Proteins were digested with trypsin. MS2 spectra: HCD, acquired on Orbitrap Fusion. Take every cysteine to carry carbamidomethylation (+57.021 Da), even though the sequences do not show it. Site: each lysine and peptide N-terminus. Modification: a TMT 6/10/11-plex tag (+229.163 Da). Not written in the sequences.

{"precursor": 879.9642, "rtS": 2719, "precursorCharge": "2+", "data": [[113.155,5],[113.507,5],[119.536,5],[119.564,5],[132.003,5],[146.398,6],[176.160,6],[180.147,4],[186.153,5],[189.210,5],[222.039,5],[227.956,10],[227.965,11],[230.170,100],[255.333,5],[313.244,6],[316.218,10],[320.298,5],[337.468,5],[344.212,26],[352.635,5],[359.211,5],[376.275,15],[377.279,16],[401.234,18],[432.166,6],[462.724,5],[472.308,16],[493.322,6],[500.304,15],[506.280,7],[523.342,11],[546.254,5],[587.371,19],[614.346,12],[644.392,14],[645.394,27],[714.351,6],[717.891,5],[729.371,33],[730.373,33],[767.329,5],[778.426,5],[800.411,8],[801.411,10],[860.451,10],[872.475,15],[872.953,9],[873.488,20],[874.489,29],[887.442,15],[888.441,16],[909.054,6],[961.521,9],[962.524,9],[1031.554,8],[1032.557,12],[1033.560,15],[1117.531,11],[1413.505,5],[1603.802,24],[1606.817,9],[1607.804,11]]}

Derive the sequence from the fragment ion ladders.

The neutral mass calculated from the precursor m/z 879.9642 and charge 2+ is 1757.914 Da.

Starting from water plus a proton (19.018), the y series reads from the C-terminus:
y1 376.275: +357.257 = K(+229.16)
y3 587.371: +211.096 = a gap that may be N + P (this step gives no order)
y4 644.392: +57.021 = G
y6 872.475: +228.083 = a gap that may be M + P, or N + N (this step gives no order)
Gap between the last y ion and the whole peptide (MH+): 886.45 = an open gap

b series (read from the N-terminus; start 1.007, a proton):
b1 344.212: +343.205 = N with the terminal +229.16
b2 401.234: +57.022 = G
b3 500.304: +99.070 = V
b4 614.346: +114.042 = N
b5 729.371: +115.025 = D
b6 800.411: +71.040 = A
b7 887.442: +87.031 = S

Combined: NGVNDAS<228.083>G<211.096>K. These steps give only the mass of each gap.

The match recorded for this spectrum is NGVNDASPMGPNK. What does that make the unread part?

228.083 Da is PM, whose residues add up to 228.093.
211.096 Da is PN, whose residues add up to 211.096.
Its calculated mass is 1757.914 Da, and the precursor gives 1757.914.

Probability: 0.99
Fragment matches: [(230.170, "intact tag"), (729.371, "b(5)"), (344.212, "b(1)"), (587.371, "y(3)"), (401.234, "b(2)"), (472.308, "a(3)"), (888.441, "b(7) isotope"), (500.304, "b(3)"), (376.275, "y(1)"), (887.442, "b(7)"), (872.475, "y(6)"), (644.392, "y(4)"), (614.346, "b(4)"), (316.218, "a(1)"), (800.411, "b(6)")]